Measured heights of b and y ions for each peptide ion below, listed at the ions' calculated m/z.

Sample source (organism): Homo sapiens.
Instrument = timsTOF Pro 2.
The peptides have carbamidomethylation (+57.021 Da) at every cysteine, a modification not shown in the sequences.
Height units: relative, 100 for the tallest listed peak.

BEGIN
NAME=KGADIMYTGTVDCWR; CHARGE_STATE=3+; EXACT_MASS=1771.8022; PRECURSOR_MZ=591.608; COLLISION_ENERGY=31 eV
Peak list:
243.140 / 30 = b5 2+
361.198 / 8 = y2
372.188 / 64 = b4
485.272 / 63 = b5
521.229 / 73 = y3
616.312 / 100 = b6
636.256 / 27 = y4
701.318 / 9 = y11 2+
735.324 / 88 = y5
779.376 / 68 = b7
836.372 / 20 = y6
893.393 / 33 = y7
937.445 / 38 = b9
994.441 / 8 = y8
1157.504 / 9 = y9
END

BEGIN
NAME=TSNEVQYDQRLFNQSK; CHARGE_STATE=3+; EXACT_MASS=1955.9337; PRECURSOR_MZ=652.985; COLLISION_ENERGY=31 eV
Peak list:
432.173 / 43 = b4
510.783 / 97 = y8 2+
623.315 / 37 = y5
649.828 / 52 = y10 2+
659.299 / 21 = b6
713.857 / 100 = y11 2+
736.399 / 9 = y6
763.392 / 57 = y12 2+
827.913 / 22 = y13 2+
884.934 / 62 = y14 2+
892.500 / 10 = y7
928.450 / 70 = y15 2+
1020.559 / 20 = y8
1135.585 / 20 = y9
1426.707 / 53 = y11
END

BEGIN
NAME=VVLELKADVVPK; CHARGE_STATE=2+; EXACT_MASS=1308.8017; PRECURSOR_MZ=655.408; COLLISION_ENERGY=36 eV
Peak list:
244.166 / 47 = y2
312.228 / 65 = b3
441.271 / 59 = b4
442.302 / 17 = y4
554.355 / 62 = b5
557.329 / 33 = y5
628.366 / 100 = y6
682.450 / 33 = b6
753.487 / 65 = b7
756.461 / 33 = y7
868.514 / 33 = b8
869.545 / 33 = y8
967.582 / 17 = b9
998.588 / 15 = y9
1066.651 / 32 = b10
1111.672 / 68 = y10
END